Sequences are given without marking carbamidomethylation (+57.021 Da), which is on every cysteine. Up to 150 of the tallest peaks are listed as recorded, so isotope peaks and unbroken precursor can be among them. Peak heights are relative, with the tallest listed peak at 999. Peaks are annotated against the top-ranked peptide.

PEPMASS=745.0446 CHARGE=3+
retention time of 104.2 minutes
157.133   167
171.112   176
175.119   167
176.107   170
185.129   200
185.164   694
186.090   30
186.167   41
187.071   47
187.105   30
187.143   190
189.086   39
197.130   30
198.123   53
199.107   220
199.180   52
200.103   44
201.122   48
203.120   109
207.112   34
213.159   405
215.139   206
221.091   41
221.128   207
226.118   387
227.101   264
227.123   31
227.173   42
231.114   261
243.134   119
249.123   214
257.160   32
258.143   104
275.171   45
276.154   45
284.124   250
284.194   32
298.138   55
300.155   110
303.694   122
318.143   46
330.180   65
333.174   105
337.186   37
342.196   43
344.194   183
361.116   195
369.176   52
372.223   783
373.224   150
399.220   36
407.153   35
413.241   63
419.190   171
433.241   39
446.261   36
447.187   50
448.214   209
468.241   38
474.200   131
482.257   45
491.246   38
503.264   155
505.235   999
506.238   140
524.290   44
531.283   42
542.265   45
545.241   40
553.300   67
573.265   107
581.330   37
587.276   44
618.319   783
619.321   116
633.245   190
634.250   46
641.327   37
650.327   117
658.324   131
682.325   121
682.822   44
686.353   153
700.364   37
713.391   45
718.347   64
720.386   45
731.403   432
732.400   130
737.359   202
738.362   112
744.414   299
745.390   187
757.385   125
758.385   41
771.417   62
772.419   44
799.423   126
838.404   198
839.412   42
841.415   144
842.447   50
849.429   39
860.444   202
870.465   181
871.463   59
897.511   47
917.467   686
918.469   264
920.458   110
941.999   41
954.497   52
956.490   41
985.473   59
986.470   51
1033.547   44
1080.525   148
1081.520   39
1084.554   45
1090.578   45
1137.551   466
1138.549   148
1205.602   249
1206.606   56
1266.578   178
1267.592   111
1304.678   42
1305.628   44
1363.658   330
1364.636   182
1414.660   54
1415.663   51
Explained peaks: no assignments
First choice: no reliable match

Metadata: This sample is of Streptococcus mutans serotype C origin. Sample details: material: cytoplasmic membrane; medium: Terleckyj defined medium; genotype: srtA deletion. The enzyme used for digestion was trypsin. Run on Q Exactive HF.